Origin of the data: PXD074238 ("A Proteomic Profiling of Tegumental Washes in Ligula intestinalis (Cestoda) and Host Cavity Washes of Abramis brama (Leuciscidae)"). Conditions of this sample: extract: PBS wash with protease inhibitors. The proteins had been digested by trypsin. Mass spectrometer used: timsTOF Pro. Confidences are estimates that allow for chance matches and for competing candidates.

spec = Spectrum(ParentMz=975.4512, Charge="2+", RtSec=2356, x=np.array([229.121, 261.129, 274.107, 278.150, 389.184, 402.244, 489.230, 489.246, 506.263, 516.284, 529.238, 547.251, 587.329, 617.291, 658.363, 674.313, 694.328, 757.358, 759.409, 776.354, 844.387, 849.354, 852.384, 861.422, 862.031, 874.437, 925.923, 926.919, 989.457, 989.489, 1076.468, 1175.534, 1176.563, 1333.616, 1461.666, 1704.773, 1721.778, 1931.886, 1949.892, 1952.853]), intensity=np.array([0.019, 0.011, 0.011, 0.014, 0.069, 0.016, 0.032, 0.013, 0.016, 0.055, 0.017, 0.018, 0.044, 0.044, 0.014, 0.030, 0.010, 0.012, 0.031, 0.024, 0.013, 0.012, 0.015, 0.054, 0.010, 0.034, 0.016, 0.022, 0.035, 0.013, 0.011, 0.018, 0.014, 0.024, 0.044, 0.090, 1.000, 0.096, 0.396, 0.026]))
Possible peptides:
1. VEPYQGTWDDTAANNIR, very strong
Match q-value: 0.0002
Residues the ladder does not order: P3-Y4, N15-R17
Annotated peaks: 229.121 b(2), 389.184 PYQ internal, 402.244 y(3), 489.230 b(4), 516.284 y(4), 547.251 PYQGT internal, 587.329 y(5), 617.291 b(5), 658.363 y(6), 674.313 b(6), 757.358 b(7)-H2O, 759.409 y(7), 852.384 y(15)-H2O++, 874.437 y(8), 925.923 y(16)++, 989.457 y(9), 1076.468 b(9), 1175.534 y(10), 1333.616 y(12), 1461.666 y(13), 1704.773 y(15)-NH3, 1721.778 y(15), 1949.892 precursor